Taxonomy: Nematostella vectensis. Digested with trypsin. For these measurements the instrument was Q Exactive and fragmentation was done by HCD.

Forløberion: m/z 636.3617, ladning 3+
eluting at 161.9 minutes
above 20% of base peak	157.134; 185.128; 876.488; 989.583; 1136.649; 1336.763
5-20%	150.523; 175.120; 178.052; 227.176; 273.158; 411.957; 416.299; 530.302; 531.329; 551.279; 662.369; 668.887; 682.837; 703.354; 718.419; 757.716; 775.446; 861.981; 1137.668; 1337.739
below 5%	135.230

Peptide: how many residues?
17 amino acid residues.

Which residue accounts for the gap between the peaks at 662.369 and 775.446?
Between the peaks lies a gap of 113.077, matching leucine or isoleucine (L/I), for which the residue mass is 113.084.

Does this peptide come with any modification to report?
No modifications to list.

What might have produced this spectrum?
AIADTVSLFITIMDKLR
Estimated probability: 0.99
Other contenders: none

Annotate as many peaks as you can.
y1 175.120
y3 416.299
y4 531.329
y5 662.369
y6 775.446
y7 876.488
y8 989.583
y9 1136.649
y11 1336.763
y11++ 668.887
y12++ 718.419
y15++ 861.981
b2 185.128
a2 157.134

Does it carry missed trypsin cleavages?
1 left uncut: after K15.

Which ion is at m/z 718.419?
m/z 718.419 is due to y12++, that is, the last 12 residues (VSLFITIMDKLR), charge 2+.

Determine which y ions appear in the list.
y1, y3, y4, y5, y6, y7, y8, y9, y11, y12 and y15.

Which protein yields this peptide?
Vacuolar protein sorting-associated protein 28 homolog (NEMVEDRAFT_v1g95909, A7RWG8), residues 113 to 129.